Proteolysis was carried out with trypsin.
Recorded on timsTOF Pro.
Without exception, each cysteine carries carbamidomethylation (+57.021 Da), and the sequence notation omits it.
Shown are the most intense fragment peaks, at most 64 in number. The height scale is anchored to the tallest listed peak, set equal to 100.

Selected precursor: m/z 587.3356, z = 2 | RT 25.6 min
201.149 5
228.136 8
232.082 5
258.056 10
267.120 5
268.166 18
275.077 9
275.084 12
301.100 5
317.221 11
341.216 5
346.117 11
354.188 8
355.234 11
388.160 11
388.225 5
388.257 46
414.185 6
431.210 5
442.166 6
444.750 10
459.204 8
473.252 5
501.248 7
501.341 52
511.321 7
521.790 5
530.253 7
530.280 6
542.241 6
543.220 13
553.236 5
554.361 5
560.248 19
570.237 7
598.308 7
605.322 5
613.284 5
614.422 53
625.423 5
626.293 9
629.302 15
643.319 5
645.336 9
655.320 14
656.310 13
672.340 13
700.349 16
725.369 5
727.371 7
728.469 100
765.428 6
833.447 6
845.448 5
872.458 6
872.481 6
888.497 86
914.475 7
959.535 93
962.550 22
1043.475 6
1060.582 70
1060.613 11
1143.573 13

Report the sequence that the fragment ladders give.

The precursor sits at m/z 587.3356 with charge 2+, so the neutral mass is 1172.657 Da.

With water plus a proton (19.018) as the starting point, the y ladder from the C-terminus reads:
y? 317.221: +298.203 = a gap that this step does not resolve
y? 388.257: +71.036 = A
y? 501.341: +113.084 = L/I
y? 614.422: +113.081 = L/I
y? 728.469: +114.047 = N
y? 888.497: +160.028 = C(+57.02)
y? 959.535: +71.038 = A
y? 1060.582: +101.047 = T
From: last y ion; to: whole peptide (MH+); difference: 113.08 = L/I

For the b series, read from the N-terminus and start from a proton (1.007):
b? 560.248: +559.241 = a gap that this step does not resolve
b? 914.475: +354.227 = a gap that this step does not resolve
Step from the last b ion to MH+ less water: 241.18 = a gap that may be K + L/I (this step gives no order)

Joining the ladders at b 914.475 and y 317.221: 57.02 = G

Partial sequence: LTACNLLAG<gap 241.18>. L stands for leucine or isoleucine, which have the same mass.

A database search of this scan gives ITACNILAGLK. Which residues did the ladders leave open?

241.18: LK, 241.179 by calculation
The whole peptide comes to 1172.659 Da, against 1172.657 measured.

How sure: 99%
Annotated peaks: y7 = 728.469 | y9 = 959.535 | y8 = 888.497 | y10 = 1060.582 | y6 = 614.422 | y5 = 501.341 | y4 = 388.257 | b5 = 560.248 | b3-18 = 268.166 | b6-18 = 655.320 | b6-17 = 656.310 | b5-17 = 543.220 | int. ACN = 346.117 | int. ILAG = 355.234 | y3 = 317.221 | y8^2+ = 444.750 | int. ACNI = 459.204 | int. NI = 228.136 | int. CNIL = 501.248 | b9 = 914.475 | b5-18 = 542.241 | int. NIL = 341.216 | y10-18^2+ = 521.790